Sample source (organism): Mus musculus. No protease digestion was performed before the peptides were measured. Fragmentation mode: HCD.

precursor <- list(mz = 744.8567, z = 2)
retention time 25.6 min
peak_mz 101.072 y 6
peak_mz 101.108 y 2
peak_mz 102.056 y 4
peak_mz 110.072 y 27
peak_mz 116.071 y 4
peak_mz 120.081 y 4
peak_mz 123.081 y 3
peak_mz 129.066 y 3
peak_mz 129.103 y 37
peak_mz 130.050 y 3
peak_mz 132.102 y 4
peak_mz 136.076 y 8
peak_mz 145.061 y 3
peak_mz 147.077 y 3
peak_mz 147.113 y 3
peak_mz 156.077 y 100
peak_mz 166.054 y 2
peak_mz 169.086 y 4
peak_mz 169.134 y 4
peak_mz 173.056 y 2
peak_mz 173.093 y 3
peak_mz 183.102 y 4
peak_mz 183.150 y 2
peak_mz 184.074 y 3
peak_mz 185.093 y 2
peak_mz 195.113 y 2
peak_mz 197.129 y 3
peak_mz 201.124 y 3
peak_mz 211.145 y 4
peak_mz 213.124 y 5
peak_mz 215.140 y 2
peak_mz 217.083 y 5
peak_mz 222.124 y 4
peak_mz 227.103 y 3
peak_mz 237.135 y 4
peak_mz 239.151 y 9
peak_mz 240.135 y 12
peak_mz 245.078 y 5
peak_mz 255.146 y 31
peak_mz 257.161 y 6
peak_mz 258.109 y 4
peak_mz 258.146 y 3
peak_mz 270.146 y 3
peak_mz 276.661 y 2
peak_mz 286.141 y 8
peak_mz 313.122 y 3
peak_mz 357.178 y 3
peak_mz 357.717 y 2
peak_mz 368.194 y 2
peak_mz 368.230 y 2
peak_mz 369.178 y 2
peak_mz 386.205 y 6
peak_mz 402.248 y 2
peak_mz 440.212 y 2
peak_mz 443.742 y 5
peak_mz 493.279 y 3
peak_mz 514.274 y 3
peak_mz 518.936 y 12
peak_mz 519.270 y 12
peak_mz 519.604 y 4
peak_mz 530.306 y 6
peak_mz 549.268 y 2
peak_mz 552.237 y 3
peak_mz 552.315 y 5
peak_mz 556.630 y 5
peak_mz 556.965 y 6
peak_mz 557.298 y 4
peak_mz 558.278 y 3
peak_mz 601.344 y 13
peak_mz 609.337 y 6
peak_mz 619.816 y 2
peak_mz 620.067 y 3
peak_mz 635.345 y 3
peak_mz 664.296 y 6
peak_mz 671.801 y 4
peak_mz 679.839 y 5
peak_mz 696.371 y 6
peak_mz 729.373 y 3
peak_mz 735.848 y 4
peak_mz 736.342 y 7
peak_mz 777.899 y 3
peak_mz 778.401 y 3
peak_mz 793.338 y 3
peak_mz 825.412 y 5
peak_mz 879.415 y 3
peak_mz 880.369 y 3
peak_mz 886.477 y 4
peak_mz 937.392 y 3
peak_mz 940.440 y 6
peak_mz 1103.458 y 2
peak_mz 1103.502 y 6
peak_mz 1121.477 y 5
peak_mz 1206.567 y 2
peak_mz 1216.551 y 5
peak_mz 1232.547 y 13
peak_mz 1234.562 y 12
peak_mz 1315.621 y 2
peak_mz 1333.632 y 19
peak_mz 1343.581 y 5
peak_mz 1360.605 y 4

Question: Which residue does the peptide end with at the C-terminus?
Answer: H, histidine.

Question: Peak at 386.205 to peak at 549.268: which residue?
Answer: The spacing of 163.063 matches tyrosine (Y), whose residue mass is 163.063.

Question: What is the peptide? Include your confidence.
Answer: KQEYDESGPSIVH (very strong, 99%)

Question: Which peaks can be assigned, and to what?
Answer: 156.077 is y(1), 255.146 is y(2), 110.072 is imm H, 1333.632 is b(12), 1232.547 is y(11), 240.135 is b(2)-NH3, 1234.562 is b(11), 239.151 is b(2)-H2O, 136.076 is imm Y, 736.342 is prec-NH3 2+, 664.296 is b(5), 940.440 is y(9), 696.371 is y(7), 257.161 is b(2), 609.337 is y(6), 386.205 is b(3), 101.072 is imm Q, 1103.502 is y(10), 1121.477 is b(10), 217.083 is internal ES, 552.315 is y(5), 825.412 is y(8), 1216.551 is b(11)-H2O, 1343.581 is y(12)-NH3, 245.078 is internal DE, 237.135 is y(2)-H2O, 671.801 is y(12)-H2O 2+, 102.056 is imm E, 258.109 is internal QE, 1360.605 is y(12), 735.848 is prec-H2O 2+, 880.369 is b(7), 552.237 is b(10)-H2O 2+, 793.338 is b(6), 937.392 is b(8), 145.061 is internal SG, 201.124 is internal SI, 101.108 is a(1), 368.194 is b(3)-H2O, 185.093 is internal PS, 549.268 is b(4), 368.230 is y(3), 1206.567 is a(11), 1315.621 is b(12)-H2O, 1103.458 is b(10)-H2O, 369.178 is b(3)-NH3

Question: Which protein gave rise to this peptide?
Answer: Actin, cytoplasmic 2 (Actg1, P63260), residues 359 to 371; it is shared, with other genes numbering 1.